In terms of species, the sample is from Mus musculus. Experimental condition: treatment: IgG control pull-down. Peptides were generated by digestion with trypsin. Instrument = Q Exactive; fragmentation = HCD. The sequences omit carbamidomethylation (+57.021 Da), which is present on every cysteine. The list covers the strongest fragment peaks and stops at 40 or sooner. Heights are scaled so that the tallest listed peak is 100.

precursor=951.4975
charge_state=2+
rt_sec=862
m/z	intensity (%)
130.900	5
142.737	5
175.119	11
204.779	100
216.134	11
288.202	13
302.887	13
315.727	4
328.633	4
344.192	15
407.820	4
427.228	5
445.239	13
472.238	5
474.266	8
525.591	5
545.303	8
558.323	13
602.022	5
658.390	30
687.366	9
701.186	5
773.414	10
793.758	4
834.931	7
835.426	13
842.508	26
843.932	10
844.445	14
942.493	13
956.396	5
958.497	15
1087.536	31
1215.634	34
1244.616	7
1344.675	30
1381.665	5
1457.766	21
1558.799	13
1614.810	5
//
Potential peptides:
1) SKQTLEKENADLAGELR - near certain
Modifications: none
Elemental formula: C79H136N24O30
Calculated mass: 1900.9854 Da
Error: -2.6 ppm
Intensity explained: 65%
Bonds covered: 14 of 16
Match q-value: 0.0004
Protein: Myosin-11 (Myh11, O08638)
Protein's organism: Mus musculus
Observed mass: 1900.980 Da
Peak assignments: [(175.119, "y1"), (288.202, "y2"), (474.266, "y4"), (545.303, "y5"), (658.390, "y6"), (773.414, "y7"), (844.445, "y8"), (958.497, "y9"), (1087.536, "y10"), (1215.634, "y11"), (1344.675, "y12"), (1457.766, "y13"), (1558.799, "y14"), (843.932, "y15++"), (216.134, "b2"), (344.192, "b3"), (445.239, "b4"), (558.323, "b5"), (687.366, "b6"), (1244.616, "b11"), (834.931, "y15-H2O++"), (835.426, "y15-NH3++"), (427.228, "b4-H2O"), (942.493, "p-H2O++"), (472.238, "internal-QTLE")]